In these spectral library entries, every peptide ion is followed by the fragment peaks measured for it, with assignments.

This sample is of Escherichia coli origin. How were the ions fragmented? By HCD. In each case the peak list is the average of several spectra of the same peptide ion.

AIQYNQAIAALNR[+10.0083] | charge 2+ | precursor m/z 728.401
90.095 | 62
91.054 | 13
101.071 | 46 Imm-Q
102.055 | 15
110.071 | 40
115.087 | 25
119.049 | 6
120.081 | 35
129.066 | 6
129.102 | 20
136.075 | 100 Imm-Y
137.103 | 8
137.116 | 69
143.081 | 15
143.118 | 7
155.081 | 14
155.127 | 9
157.133 | 42 a2
159.091 | 9
167.103 | 6
171.112 | 11
173.092 | 6
173.128 | 12
175.119 | 8
181.097 | 8
187.144 | 6
193.097 | 26
194.137 | 12
197.128 | 8
199.107 | 7
200.102 | 8
201.087 | 7
201.123 | 14
212.148 | 17
215.138 | 10
217.081 | 6
221.091 | 12
229.118 | 6
234.132 | 6
243.108 | 9
246.123 | 7
247.107 | 16
264.133 | 8
270.108 | 6
281.146 | 8
299.169 | 7 y2
309.164 | 7
313.186 | 12 b3
314.145 | 7 int(NQA)
327.174 | 12
389.144 | 8
412.253 | 7 y3
463.283 | 10
483.290 | 12 y4
554.327 | 29 y5
626.346 | 6
667.411 | 20 y6
738.448 | 23 y7
819.394 | 9
866.507 | 12 y8
888.490 | 7
890.428 | 8
980.549 | 18 y9
1143.612 | 17 y10
Match confidence: 99%

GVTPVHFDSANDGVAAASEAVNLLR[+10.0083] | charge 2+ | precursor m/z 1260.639
90.095 | 9
93.045 | 5
101.071 | 9
110.071 | 100 Imm-H
120.081 | 15 Imm-F
122.071 | 5
129.102 | 19 a2
136.075 | 18
137.116 | 10
138.066 | 6
141.102 | 8
157.097 | 13 b2
167.103 | 5
169.097 | 12
169.133 | 22 int(PV-CO)
175.118 | 6
185.127 | 37 y1
197.128 | 11 int(PV)
199.107 | 7 int(TP)
200.102 | 6
201.123 | 6 int(VT)
214.154 | 7
237.123 | 5
237.134 | 7 int(VH)
240.133 | 11 b3-H2O
257.139 | 19 int(HF-CO)
265.129 | 10
285.134 | 24 int(HF)
297.155 | 22
298.211 | 6 y2
306.192 | 7
311.170 | 13
334.186 | 23 int(PVH)
337.186 | 8 b4-H2O
350.181 | 7
382.150 | 13
400.160 | 17 int(HFD)
411.294 | 5 y3
412.199 | 7
435.234 | 5 int(TPVH)
525.337 | 11 y4
563.328 | 14 a6
573.312 | 5 b6-H2O
591.324 | 14 b6
596.280 | 11 int(PVHFD)
624.405 | 6 y5
695.442 | 22 y6
710.398 | 6 a7
738.392 | 7 b7
787.298 | 7
824.485 | 5 y7
853.418 | 6 b8
911.517 | 13 y8
982.554 | 15 y9
1034.008 | 7 y20++
1053.591 | 16 y10
1124.629 | 25 y11
1280.716 | 44 y13
1395.742 | 7 y14
1509.786 | 9 y15
1580.823 | 6 y16
1667.855 | 12 y17
1782.881 | 10 y18
1929.946 | 8 y19
Match confidence: 99%

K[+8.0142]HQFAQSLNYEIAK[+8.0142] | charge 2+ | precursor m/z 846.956
90.095 | 83
101.071 | 15 Imm-Q
102.055 | 8 Imm-E
108.118 | 5
110.071 | 100 Imm-H
120.081 | 16 Imm-F
129.102 | 20
136.075 | 41 Imm-Y
137.103 | 22
137.116 | 65 y1-H2O
155.092 | 16
155.127 | 33 y1
157.133 | 6 int(IA-CO)
167.092 | 5
173.128 | 12 int(SL-CO)
175.119 | 9
185.127 | 12 int(IA)
197.128 | 5
200.102 | 7 int(AQ)
201.123 | 10 int(SL)
208.153 | 9 y2-H2O
226.163 | 35 y2
228.134 | 7 int(LN)
238.141 | 93
249.098 | 13
250.118 | 7 int(NY-CO)
251.150 | 6
256.151 | 9
256.164 | 6 b2-H2O
266.124 | 21 int(HQ)
274.175 | 22 b2
278.113 | 10 int(NY)
293.112 | 12 int(YE)
295.122 | 7
299.171 | 5
315.165 | 6 int(SLN)
339.247 | 16 y3
348.190 | 6
384.223 | 15 b3-H2O
385.206 | 10 b3-NH3
395.182 | 6
402.233 | 8 b3
407.155 | 12 int(NYE)
413.192 | 6 int(HQF)
468.289 | 9 y4
484.229 | 5 int(HQFA)
531.781 | 8 b9++
589.260 | 5
612.285 | 5
613.311 | 6 b10++
631.353 | 8 y5
745.393 | 9 y6
748.396 | 6 b6
835.428 | 6 b7
837.922 | 7
926.444 | 6
935.424 | 4
945.510 | 8 y8
948.509 | 8 b8
1062.554 | 11 b9
1144.601 | 5 y10
1218.547 | 4
1291.669 | 6 y11
1354.655 | 6 b11
Match confidence: 99%